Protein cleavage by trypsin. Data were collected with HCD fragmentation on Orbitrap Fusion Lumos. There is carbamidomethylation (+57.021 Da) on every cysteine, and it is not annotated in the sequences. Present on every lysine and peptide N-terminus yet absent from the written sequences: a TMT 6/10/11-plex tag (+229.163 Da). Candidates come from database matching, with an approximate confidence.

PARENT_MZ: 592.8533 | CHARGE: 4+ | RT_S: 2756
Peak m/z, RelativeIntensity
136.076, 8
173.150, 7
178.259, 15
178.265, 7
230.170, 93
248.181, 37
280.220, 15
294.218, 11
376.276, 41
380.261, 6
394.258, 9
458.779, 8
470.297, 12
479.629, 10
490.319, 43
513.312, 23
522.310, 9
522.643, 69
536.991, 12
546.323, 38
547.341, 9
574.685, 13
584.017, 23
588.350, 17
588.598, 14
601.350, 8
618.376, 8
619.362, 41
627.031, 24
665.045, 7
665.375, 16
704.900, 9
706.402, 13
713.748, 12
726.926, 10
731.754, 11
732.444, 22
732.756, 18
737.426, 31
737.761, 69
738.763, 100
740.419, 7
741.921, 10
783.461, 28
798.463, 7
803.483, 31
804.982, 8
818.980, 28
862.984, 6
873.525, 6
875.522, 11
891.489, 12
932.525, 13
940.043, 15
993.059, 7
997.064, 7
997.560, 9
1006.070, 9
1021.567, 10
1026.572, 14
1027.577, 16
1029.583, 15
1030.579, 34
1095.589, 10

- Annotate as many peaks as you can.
  - 376.28: y1 +K
- 490.32: y2 +N
- 619.36: y3 +E
- 732.44: y4 +L
- 803.48: y5 +A
- 932.53: y6 +E
- 1095.59: y7 +Y
- 726.93: y8++ +K
- 891.49: y11++ +AEE
- 294.22: b1++ +K
- 394.26: b3++ +AE
- 458.78: b4++ +E
- 479.63: b6+++ +KY
- 783.46: b7++ +E
- 522.64: b7+++
- 818.98: b8++ +A
- 546.32: b8+++
- 875.52: b9++ +L
- 584.02: b9+++
- 940.04: b10++ +E
- 627.03: b10+++
- 997.06: b11++ +N
- 665.05: b11+++
- 601.35: y3-H2O
- 588.35: p-H2O++++
- 588.60: p-NH3++++
- 136.08: Y immonium
- 230.17: intact tag
- 997.56: b11++ 13C

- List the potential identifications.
  * KAEEKYEALENK [confident, 99%]

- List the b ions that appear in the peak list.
  b1, b3, b4, b6, b7, b8, b9, b10 and b11.

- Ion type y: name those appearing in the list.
  y1, y2, y3, y4, y5, y6, y7, y8 and y11.

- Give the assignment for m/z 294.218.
  m/z: 294.218 | Ion: b1++ | Description: the first residue (K), charge 2+

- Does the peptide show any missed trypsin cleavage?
  The missed-cleavage count is 2, with no cut after K1 and K5.